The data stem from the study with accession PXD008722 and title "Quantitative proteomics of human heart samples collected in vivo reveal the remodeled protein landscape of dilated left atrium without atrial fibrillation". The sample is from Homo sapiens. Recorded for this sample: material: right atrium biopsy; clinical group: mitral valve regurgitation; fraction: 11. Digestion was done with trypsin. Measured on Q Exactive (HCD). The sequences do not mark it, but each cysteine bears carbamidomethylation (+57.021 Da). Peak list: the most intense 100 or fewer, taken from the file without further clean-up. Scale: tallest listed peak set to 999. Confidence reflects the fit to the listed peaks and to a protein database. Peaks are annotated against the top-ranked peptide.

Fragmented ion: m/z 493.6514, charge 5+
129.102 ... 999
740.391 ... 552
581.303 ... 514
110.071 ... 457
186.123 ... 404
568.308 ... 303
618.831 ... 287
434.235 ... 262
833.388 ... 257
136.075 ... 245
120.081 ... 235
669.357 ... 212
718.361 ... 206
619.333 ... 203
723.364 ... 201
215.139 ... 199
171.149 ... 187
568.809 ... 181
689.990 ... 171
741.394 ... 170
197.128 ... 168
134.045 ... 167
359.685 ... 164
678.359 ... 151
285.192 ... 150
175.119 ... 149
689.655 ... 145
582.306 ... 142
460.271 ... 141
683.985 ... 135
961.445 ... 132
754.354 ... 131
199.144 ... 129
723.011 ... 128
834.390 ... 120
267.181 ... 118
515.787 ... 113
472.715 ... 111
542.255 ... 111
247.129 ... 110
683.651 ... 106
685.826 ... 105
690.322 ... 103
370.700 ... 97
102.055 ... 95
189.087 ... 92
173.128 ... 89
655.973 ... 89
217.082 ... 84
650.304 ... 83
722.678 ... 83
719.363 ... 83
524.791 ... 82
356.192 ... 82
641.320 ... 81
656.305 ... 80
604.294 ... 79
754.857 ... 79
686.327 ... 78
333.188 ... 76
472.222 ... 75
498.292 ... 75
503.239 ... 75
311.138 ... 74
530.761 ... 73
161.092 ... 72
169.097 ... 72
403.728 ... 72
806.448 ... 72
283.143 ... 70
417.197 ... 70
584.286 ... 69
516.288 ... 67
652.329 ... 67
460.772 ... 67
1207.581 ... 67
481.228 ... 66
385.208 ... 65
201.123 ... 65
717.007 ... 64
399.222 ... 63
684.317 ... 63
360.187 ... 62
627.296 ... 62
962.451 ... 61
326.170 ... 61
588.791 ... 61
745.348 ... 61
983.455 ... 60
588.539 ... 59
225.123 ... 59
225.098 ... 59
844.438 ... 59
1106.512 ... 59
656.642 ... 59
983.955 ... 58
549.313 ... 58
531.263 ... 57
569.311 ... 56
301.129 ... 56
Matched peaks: 581.303 = y_5, 110.071 = Imm-H, 434.235 = y_4, 833.388 = y_7, 136.075 = Imm-Y, 120.081 = Imm-F, 718.361 = y_6, 689.990 = y_17(3+)+i, 359.685 = y_6(2+), 285.192 = int(GKV), 175.119 = y_1, 689.655 = y_17(3+), 582.306 = y_5+i, 961.445 = y_8, 754.354 = y_12(2+), 723.011 = y_18(3+)+i, 834.390 = y_7+i, 472.715 = y_8-NH3(2+), 685.826 = y_11(2+), 690.322 = y_17(3+)+2i, 102.055 = Imm-E, 655.973 = y_16(3+), 722.678 = y_18(3+), 719.363 = y_6+i, 656.305 = y_16(3+)+i, 604.294 = y_10(2+), 754.857 = y_12(2+)+i, 686.327 = y_11(2+)+i, 333.188 = y_3, 472.222 = y_8-H2O(2+), 503.239 = y_12(3+), 530.761 = y_9(2+), 417.197 = y_7(2+), 1207.581 = y_10, 481.228 = y_8(2+), 360.187 = y_6(2+)+i, 962.451 = y_8+i, 745.348 = y_12-H2O(2+), 983.455 = y_16(2+), 844.438 = b_8, 656.642 = y_16(3+)+2i, 983.955 = y_16(2+)+i, 531.263 = y_9(2+)+i
Suggested sequence: IGKVTSEELHYFVQN[+0.9840]HFTSAR
Reliability: confident
Alternative assignments: none
Chemical formula: C111H166N30O34
Calculated monoisotopic mass: 2463.2183 Da
Share of listed intensity explained: 42%
Cleavages seen: 15 of 20
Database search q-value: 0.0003
Source protein: Cytochrome b-c1 complex subunit 2, mitochondrial (UQCRC2, P22695)
Position in protein: 197-217
Organism: Homo sapiens
Neutral mass: 2463.221 Da
Stretches of unproven order: I1-K3, S6-E8, S19-A20